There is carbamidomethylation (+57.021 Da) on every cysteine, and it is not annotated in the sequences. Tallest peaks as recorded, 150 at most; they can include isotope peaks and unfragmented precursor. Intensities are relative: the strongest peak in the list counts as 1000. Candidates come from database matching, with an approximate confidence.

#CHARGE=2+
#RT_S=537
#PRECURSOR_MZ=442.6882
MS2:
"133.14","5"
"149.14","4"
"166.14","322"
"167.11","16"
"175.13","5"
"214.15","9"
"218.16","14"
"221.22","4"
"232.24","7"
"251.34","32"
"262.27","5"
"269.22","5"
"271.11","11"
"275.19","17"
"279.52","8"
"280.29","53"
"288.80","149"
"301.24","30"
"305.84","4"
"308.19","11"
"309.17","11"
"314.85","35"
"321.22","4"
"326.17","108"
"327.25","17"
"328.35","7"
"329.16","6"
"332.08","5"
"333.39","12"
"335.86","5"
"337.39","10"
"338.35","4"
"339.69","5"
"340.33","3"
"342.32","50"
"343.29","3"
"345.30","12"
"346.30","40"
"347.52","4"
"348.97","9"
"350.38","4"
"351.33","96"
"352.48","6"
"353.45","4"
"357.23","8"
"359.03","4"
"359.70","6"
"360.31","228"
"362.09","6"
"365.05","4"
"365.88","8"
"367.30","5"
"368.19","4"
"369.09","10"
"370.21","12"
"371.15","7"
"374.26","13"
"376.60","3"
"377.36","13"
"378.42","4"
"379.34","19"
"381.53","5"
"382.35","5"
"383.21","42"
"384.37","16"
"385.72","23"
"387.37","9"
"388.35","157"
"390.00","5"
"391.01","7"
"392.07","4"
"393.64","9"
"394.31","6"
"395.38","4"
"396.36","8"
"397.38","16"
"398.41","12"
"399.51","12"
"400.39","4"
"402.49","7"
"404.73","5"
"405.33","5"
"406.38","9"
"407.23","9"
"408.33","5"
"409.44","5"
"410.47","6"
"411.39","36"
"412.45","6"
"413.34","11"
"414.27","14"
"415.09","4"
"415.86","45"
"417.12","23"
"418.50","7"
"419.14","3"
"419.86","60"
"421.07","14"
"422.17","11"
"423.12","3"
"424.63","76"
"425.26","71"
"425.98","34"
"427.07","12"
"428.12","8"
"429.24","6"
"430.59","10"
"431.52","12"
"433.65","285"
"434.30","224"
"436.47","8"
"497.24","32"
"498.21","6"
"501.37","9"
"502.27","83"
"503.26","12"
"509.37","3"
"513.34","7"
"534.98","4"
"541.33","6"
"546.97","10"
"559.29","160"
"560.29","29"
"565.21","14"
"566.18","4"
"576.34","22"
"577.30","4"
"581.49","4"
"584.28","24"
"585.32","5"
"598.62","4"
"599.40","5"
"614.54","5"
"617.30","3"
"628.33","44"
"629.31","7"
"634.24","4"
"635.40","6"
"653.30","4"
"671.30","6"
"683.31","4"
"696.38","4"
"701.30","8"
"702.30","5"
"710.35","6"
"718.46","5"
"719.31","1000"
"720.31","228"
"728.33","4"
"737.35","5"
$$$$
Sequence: RGSSGGGCF, 99%
Molecular formula: C34H53N13O13S
Error: +1.4 ppm
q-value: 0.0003
Observed mass: 883.362 Da
Order not fixed by the main ion series: R1-S3
Ions assigned: 166.14 y1 | 326.17 y2 | 383.21 y3 | 497.24 y5 | 584.28 y6 | 301.24 b3 | 388.35 b4 | 502.27 b6 | 559.29 b7 | 719.31 b8 | 351.33 b8-H2O 2+ | 360.31 b8 2+ or a4 | 433.65 precursor-H2O 2+ | 498.21 y5 M+1 | 503.26 b6 M+1 | 560.29 b7 M+1 | 585.32 y6 M+1 | 720.31 b8 M+1

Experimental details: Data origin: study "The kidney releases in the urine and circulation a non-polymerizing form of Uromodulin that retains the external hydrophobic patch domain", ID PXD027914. Source species: Homo sapiens. Conditions of this sample: method: Orbitrap Fusion Lumos, chymotrypsin digest, CID. Enzymatic digestion was performed using chymotrypsin. Peptides were fragmented with CID. MS2 resolution: low (0.5 m/z tolerance).